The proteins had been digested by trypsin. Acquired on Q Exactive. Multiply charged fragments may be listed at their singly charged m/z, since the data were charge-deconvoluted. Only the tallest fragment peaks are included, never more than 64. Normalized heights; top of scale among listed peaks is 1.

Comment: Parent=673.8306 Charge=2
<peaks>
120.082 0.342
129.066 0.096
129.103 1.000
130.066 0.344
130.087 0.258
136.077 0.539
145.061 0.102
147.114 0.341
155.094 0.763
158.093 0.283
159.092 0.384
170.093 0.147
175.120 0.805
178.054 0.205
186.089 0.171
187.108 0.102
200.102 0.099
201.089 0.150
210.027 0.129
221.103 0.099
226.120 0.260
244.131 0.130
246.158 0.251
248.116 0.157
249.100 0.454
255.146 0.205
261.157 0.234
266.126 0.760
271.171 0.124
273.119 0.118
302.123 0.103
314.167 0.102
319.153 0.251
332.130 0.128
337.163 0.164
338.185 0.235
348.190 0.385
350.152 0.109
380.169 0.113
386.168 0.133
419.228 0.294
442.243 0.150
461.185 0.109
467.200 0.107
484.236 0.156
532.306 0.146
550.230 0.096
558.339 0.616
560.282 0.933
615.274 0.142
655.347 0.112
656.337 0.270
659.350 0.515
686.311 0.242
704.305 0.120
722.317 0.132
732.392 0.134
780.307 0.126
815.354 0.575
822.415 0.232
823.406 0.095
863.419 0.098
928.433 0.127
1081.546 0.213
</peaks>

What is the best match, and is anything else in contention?
1. HQAFMAELASNK [99%]

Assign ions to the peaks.
mz,ion
120.082,immonium F
129.103,y1-H2O+
130.087,y1-NH3+
147.114,y1+
244.131,y2-NH3+
248.116,b2-H2O+
249.100,b2-NH3+
261.157,y2+
266.126,b2+
273.119,int ASN
319.153,b3-H2O+
332.130,int MAE
337.163,b3+
348.190,y3+
419.228,y4+
484.236,b4+
532.306,y5+
615.274,b5+
686.311,b6+
732.392,y7+
815.354,b7+
928.433,b8+
1081.546,y10+